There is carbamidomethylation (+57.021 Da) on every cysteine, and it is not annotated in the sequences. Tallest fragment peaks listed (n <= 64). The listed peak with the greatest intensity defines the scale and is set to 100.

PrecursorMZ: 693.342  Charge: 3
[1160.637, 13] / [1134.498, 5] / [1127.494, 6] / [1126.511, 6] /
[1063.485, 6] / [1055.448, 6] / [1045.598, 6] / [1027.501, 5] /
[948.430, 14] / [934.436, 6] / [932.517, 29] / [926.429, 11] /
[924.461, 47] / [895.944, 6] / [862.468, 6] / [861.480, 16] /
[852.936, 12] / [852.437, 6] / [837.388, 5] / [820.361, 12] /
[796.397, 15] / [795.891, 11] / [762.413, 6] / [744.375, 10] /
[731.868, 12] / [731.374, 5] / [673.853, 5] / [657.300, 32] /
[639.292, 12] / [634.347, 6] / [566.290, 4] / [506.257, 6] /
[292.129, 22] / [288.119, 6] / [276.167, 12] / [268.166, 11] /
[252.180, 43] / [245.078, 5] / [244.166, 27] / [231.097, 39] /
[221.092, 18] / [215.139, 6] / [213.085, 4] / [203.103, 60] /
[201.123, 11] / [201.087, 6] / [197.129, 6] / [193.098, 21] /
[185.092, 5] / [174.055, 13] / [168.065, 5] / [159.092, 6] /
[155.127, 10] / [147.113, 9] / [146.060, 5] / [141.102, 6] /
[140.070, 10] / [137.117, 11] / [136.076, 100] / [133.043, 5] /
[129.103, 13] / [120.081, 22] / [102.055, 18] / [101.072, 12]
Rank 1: TEGSLEDWDIAVQKTETR - 0.99
Elemental formula: C88H140N24O34; Theoretical neutral mass: 2076.9964 Da; Backbone bonds with an ion: 14 of 17; Protein match: Spliceosome associated factor 3, U4/U6 recycling protein (SART3, Q15020); Protein positions: 555-572; Protein's organism: Homo sapiens; Observed mass: 2077.004 Da; Order taken from the database: T1-E2, T15-E16, T17-R18
Annotation:
ion	m/z
imm. Q	101.072
imm. E	102.055
imm. W	159.092
a2	203.103
b2-18	213.085
b2	231.097
y2	276.167
b3	288.119
y4	506.257
y5	634.347
y11(2+)	673.853
y12(2+)	731.374
y6	762.413
y13(2+)	795.891
y13(2+) 13C	796.397
y14(2+)	852.437
y7	861.480
y15(2+)	895.944
y16(2+)	924.461
y8	932.517
y9	1045.598
y10	1160.637

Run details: The sample material stems from Homo sapiens. Experimental condition: material: FFPE prostate tissue; extract: whole cell protein extract; method: super-SILAC spike-in, SAX fractionation, Q Exactive. The protease used was trypsin. Peptides were fragmented with HCD.